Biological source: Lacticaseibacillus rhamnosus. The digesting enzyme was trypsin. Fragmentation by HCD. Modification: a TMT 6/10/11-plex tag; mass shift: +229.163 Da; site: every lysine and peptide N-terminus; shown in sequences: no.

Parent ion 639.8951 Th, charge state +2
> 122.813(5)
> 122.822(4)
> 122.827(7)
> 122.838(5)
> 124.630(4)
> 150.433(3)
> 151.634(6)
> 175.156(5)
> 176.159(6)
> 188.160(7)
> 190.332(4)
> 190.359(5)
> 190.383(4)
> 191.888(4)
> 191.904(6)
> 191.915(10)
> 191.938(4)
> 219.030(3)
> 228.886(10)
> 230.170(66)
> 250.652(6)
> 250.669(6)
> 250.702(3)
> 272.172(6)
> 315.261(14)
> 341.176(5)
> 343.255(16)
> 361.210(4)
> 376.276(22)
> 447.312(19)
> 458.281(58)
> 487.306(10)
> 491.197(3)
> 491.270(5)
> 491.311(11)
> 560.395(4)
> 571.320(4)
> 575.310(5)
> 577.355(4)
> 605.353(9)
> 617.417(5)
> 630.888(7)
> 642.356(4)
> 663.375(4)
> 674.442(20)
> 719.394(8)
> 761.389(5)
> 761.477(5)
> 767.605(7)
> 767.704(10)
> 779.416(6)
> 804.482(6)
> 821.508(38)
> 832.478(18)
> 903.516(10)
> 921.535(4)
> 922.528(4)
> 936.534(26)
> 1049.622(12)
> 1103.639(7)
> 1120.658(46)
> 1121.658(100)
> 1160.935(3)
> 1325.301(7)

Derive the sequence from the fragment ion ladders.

The precursor is at m/z 639.8951, its charge is 2+, and its neutral mass is 1277.776 Da.

With water plus a proton (19.018) as the starting point, the y ladder from the C-terminus reads:
y1 376.276: +357.258 = K(+229.16)
y2 447.312: +71.036 = A
y3 560.395: +113.083 = L/I
y4 617.417: +57.022 = G
y5 674.442: +57.025 = G
y6 821.508: +147.066 = F
y7 936.534: +115.026 = D
Gap from the last y ion to MH+: 342.25 = L/I with the terminal +229.16

Stepping through the b ions from the N-terminus, beginning from a proton (1.007):
b1 343.255: +342.248 = L/I with the terminal +229.16
b2 458.281: +115.026 = D
b3 605.353: +147.072 = F
b 719.394: +114.041 = tentatively N, or G + G
b 832.478: +113.084 = L/I
b 903.516: +71.038 = A
Going from the last b ion to the whole peptide (MH+ minus water): 357.26 = K(+229.16)

The peptide LDFGGIAK is the match, with a theoretical mass of 1277.775 Da. These steps cannot tell L from I.

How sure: almost certain
Interpreted peaks: 230.170 [whole tag] | 315.261 [a1] | 343.255 [b1] | 376.276 [y1] | 447.312 [y2] | 458.281 [b2] | 560.395 [y3] | 577.355 [a3] | 605.353 [b3] | 617.417 [y4] | 630.888 [prec-18(2+)] | 674.442 [y5] | 719.394 [b5] | 804.482 [y6-17] | 821.508 [y6] | 832.478 [b6] | 903.516 [b7] | 936.534 [y7]